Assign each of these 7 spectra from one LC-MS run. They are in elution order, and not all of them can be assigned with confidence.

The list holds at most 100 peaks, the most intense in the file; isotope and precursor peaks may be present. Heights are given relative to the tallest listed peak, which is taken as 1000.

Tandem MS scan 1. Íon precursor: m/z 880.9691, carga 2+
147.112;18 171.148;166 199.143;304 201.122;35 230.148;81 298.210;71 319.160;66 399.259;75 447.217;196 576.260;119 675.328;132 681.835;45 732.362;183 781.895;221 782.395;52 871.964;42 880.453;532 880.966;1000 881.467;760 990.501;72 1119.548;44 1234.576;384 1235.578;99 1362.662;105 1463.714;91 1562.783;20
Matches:
1. VVVTKDETTIVEGAGDK (0.50)
2. VVVTKDETTLVEGAGDK (0.50)
Mass alone cannot separate the I and L versions.
Assignments, assuming the first:
* 147.112 = y1
* 171.148 = a2
* 199.143 = b2
* 201.122 = internal-VT
* 230.148 = internal-TK
* 298.210 = b3
* 319.160 = y3
* 399.259 = b4
* 447.217 = y5
* 576.260 = y6
* 675.328 = y7
* 681.835 = y13^2
* 732.362 = y14^2
* 781.895 = y15^2
* 782.395 = y15^2 M+1
* 871.964 = parent-H2O^2
* 880.966 = parent^2
* 881.467 = parent^2 M+1
* 990.501 = y10
* 1119.548 = y11
* 1234.576 = y12
* 1235.578 = y12 M+1
* 1362.662 = y13
* 1463.714 = y14
* 1562.783 = y15

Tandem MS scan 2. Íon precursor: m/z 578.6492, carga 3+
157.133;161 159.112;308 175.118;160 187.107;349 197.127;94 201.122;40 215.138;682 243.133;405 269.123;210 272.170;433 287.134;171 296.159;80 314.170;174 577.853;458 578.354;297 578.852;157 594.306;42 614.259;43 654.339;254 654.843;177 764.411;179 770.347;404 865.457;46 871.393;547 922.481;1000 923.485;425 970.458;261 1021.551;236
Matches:
1. ELAIGGTAVGTGLNAHPR (0.99)
Formula: C74H124N24O24; Monoisotopic mass: 1732.9220 Da; Error: +2.2 ppm
Assignments:
* 175.118 = y1
* 215.138 = a2
* 243.133 = b2
* 272.170 = y2
* 287.134 = internal-GGTA
* 296.159 = b3-H2O
* 314.170 = b3
* 594.306 = y5
* 654.339 = y14^2
* 654.843 = y14^2 M+1
* 764.411 = y7
* 865.457 = y8
* 922.481 = y9
* 923.485 = y9 M+1
* 1021.551 = y10

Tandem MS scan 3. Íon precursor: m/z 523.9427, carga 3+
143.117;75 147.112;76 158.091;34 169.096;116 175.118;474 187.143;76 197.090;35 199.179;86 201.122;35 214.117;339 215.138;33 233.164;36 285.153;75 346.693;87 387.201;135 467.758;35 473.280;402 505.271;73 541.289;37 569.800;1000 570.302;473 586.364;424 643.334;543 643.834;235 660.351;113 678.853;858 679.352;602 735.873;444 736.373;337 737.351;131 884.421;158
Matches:
1. VNAFGFIETPYRR (0.99)
Formula: C73H108N20O19; Monoisotopic mass: 1568.8100 Da; Error: -2.3 ppm
Assignments:
* 158.091 = y1-NH3
* 175.118 = y1
* 197.090 = b2-NH3
* 214.117 = b2
* 285.153 = b3
* 346.693 = y5^2
* 467.758 = y7^2
* 541.289 = y8^2
* 569.800 = y9^2
* 570.302 = y9^2 M+1
* 643.334 = y10^2
* 643.834 = y10^2 M+1
* 678.853 = y11^2
* 679.352 = y11^2 M+1
* 735.873 = y12^2
* 736.373 = y12^2 M+1

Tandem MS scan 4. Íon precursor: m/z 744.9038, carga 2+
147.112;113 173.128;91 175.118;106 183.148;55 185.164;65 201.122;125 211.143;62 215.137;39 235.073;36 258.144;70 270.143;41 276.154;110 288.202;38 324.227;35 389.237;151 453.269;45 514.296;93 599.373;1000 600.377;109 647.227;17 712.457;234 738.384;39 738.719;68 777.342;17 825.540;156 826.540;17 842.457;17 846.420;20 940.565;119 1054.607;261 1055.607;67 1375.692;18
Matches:
1. ISSM(+15.99)NDLLPLLEK (0.99)
Formula: C65H113N15O22S; Monoisotopic mass: 1487.7905 Da; Error: +1.7 ppm
Assignments:
* 147.112 = y1
* 173.128 = a2
* 183.148 = internal-LP-CO
* 201.122 = b2
* 211.143 = internal-LP
* 235.073 = internal-SM(+15.99)
* 258.144 = y2-H2O
* 270.143 = b3-H2O
* 276.154 = y2
* 324.227 = internal-LLP
* 389.237 = y3
* 453.269 = internal-PLLE
* 599.373 = y5
* 600.377 = y5 M+1
* 647.227 = b6-NH3
* 712.457 = y6
* 777.342 = b7
* 825.540 = y7
* 826.540 = y7 M+1
* 940.565 = y8
* 1054.607 = y9
* 1055.607 = y9 M+1

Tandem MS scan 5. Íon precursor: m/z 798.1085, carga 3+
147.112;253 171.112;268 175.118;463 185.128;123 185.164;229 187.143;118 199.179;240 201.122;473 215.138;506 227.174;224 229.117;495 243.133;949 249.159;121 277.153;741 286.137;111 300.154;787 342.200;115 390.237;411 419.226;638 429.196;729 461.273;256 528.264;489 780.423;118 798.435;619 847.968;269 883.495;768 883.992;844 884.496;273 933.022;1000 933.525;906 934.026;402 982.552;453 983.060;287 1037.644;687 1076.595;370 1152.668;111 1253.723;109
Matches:
1. ADLEVVAVNDLTDNKTLAHLLK (0.45)
2. ADIEVVAVNDLTDNKTLAHLLK (0.45)
Mass alone cannot separate the I and L versions.
Assignments, assuming the first:
* 147.112 = y1
* 171.112 = internal-VA
* 185.128 = internal-LA
* 187.143 = y3^2
* 199.179 = internal-LL-CO
* 201.122 = internal-DL-CO
* 215.138 = internal-LT
* 227.174 = internal-LL
* 229.117 = internal-DL
* 243.133 = internal-LE
* 300.154 = b3
* 342.200 = internal-LEV
* 429.196 = b4
* 528.264 = b5
* 847.968 = y15^2
* 883.495 = y16^2
* 883.992 = y16^2 M+1
* 884.496 = y16^2 M+2
* 933.022 = y17^2
* 933.525 = y17^2 M+1
* 934.026 = y17^2 M+2
* 982.552 = y18^2
* 983.060 = y18^2 M+1
* 1037.644 = y9
* 1152.668 = y10
* 1253.723 = y11

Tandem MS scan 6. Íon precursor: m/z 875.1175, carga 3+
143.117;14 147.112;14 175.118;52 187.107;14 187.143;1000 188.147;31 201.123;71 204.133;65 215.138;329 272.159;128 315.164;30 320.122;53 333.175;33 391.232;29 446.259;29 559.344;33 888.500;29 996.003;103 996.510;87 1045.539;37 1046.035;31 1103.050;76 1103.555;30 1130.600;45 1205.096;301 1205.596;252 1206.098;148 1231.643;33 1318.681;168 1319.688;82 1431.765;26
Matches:
1. TLGFDVSTFSHISTGGGASLELLEGK (0.99)
Formula: C116H183N29O40; Monoisotopic mass: 2622.3177 Da; Error: +4.9 ppm
Assignments:
* 147.112 = y1
* 187.107 = y2-NH3
* 187.143 = a2
* 188.147 = a2 M+1
* 201.123 = internal-IS
* 204.133 = y2
* 215.138 = b2
* 272.159 = b3
* 315.164 = y3-H2O
* 320.122 = internal-GFD
* 333.175 = y3
* 446.259 = y4
* 559.344 = y5
* 888.500 = y8
* 996.003 = y20^2
* 996.510 = y20^2 M+1
* 1045.539 = y21^2
* 1046.035 = y21^2 M+1
* 1103.050 = y22^2
* 1103.555 = y22^2 M+1
* 1130.600 = y12
* 1205.096 = y24^2
* 1205.596 = y24^2 M+1
* 1206.098 = y24^2 M+2
* 1231.643 = y13
* 1318.681 = y14
* 1319.688 = y14 M+1
* 1431.765 = y15

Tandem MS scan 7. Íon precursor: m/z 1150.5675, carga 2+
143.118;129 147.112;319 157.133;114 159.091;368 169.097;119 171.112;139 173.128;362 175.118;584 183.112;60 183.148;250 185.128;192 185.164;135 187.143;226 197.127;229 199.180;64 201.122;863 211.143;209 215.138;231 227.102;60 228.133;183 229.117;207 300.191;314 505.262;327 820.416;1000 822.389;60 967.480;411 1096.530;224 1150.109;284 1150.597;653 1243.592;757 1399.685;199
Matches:
1. TVVWNGPM(+15.99)GVFEFPAFAEGTK (0.90)
Formula: C108H154N24O30S; Monoisotopic mass: 2299.0983 Da; Error: +9.6 ppm
Assignments:
* 147.112 = y1
* 159.091 = imm(W)
* 169.097 = internal-PA
* 173.128 = a2
* 183.112 = b2-H2O
* 201.122 = b2
* 300.191 = b3
* 505.262 = y5
* 820.416 = y8
* 822.389 = y15^2
* 967.480 = y9
* 1096.530 = y10
* 1243.592 = y11
* 1399.685 = y13

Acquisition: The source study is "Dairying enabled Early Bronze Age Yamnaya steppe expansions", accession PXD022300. Ancient dental calculus from individuals of the western Eurasian steppe, from the Eneolithic to the Late Bronze Age, was analysed by shotgun palaeoproteomics. The aim was to detect dietary milk proteins and their animal source, and to test whether dairying began at the start of the Early Bronze Age. Each run is one individual's calculus extract. Sample conditions: organism: Homo sapiens; material: dental calculus (ancient). Proteolysis: trypsin. Mass spectrometer used: Q Exactive HF.